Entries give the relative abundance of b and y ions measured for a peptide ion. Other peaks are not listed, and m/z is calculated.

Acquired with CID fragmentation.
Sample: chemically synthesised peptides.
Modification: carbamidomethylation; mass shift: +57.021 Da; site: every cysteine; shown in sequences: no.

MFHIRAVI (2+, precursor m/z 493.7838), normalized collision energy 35
231.170  30 <y2>
279.116  40 <b2>
343.184  20 <b5^2>
354.729  999 <y6^2>
378.702  190 <b6^2>
416.175  180 <b3>
428.264  589 <y7^2>
458.309  140 <y4>
529.259  40 <b4>
571.393  230 <y5>
685.360  20 <b5>
708.452  200 <y6>
756.397  60 <b6>
855.520  100 <y7>

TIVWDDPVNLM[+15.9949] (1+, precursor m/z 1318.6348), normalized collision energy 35
393.180  20 <y3>
589.301  370 <y5>
615.314  20 <b5>
704.328  120 <y6>
730.341  60 <b6>
819.355  60 <y7>
827.393  30 <b7>
926.462  210 <b8>
1005.435  450 <y8>
1040.505  200 <b9>
1104.503  240 <y9>
1153.589  999 <b10>

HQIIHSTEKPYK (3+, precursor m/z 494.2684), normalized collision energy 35
147.113  34 <y1>
155.592  34 <y2^2>
266.125  344 <b2>
310.176  52 <y2>
315.180  775 <b5^2>
358.696  327 <b6^2>
379.209  327 <b3>
383.211  34 <y6^2>
407.229  241 <y3>
409.219  121 <b7^2>
426.727  448 <y7^2>
473.741  224 <b8^2>
492.293  17 <b4>
535.324  190 <y4>
537.788  121 <b9^2>
551.798  103 <y9^2>
586.315  52 <b10^2>
608.340  603 <y10^2>
629.352  293 <b5>
664.366  465 <y5>
667.846  999 <b11^2>
672.370  844 <y11^2>
716.384  34 <b6>
765.414  258 <y6>
817.432  69 <b7>
852.446  551 <y7>
946.474  52 <b8>
989.505  34 <y8>
1074.569  69 <b9>

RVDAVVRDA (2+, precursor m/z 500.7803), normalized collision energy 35
205.082  30 <y2>
256.177  40 <b2>
315.682  10 <y6^2>
361.183  20 <y3>
371.204  759 <b3>
398.743  370 <b7^2>
422.730  60 <y8^2>
442.241  60 <b4>
456.257  839 <b8^2>
460.251  50 <y4>
541.309  270 <b5>
559.320  80 <y5>
630.357  999 <y6>
640.378  220 <b6>
745.384  130 <y7>
844.452  140 <y8>

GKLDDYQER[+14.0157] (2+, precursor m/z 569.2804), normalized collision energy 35
186.124  210 <b2>
189.135  80 <y1>
299.208  120 <b3>
318.177  60 <y2>
414.235  200 <b4>
446.236  130 <y3>
476.722  40 <y7^2>
529.262  390 <b5>
540.770  50 <y8^2>
609.299  599 <y4>
692.325  40 <b6>
724.326  400 <y5>
820.384  30 <b7>
839.353  749 <y6>
949.426  120 <b8>
952.437  999 <y7>